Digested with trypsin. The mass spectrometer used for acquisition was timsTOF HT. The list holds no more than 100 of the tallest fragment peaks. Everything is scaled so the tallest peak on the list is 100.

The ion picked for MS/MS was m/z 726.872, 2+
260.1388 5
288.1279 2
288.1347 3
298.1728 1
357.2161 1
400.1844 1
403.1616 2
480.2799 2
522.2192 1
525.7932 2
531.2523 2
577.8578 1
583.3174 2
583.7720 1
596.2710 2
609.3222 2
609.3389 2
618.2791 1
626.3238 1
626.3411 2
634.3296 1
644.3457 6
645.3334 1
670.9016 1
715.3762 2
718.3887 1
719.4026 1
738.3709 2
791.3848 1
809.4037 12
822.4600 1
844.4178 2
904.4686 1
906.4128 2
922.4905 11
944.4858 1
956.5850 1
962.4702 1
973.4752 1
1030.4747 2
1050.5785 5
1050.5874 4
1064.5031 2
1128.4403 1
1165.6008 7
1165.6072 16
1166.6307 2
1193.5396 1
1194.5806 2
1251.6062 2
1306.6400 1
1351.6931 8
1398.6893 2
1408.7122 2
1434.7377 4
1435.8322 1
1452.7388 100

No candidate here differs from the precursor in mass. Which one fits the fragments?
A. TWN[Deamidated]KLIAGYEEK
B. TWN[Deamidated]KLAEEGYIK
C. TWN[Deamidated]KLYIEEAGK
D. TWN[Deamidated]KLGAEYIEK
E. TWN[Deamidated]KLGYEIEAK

Which one? B, TWN[Deamidated]KLAEEGYIK. Matched ions (b and y): 12 for A, 20 for B, 12 for C, 13 for D and 12 for E.

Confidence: secure
Peak labels: 260.1388 a2 | 288.1347 b2 | 357.2161 int. N[Deamidated]KL | 403.1616 b3 | 480.2799 y4 | 525.7932 y9^2 | 531.2523 b4 | 583.3174 y10^2 | 609.3222 y5 | 626.3238 b5-H2O | 644.3457 b5 | 715.3762 b6 | 738.3709 y6 | 791.3848 y7-H2O | 809.4037 y7 | 844.4178 b7 | 904.4686 y8-H2O | 922.4905 y8 | 973.4752 b8 | 1030.4747 b9 | 1050.5874 y9 | 1165.6072 y10 | 1193.5396 b10 | 1306.6400 b11 | 1351.6931 y11 | 1452.7388 parent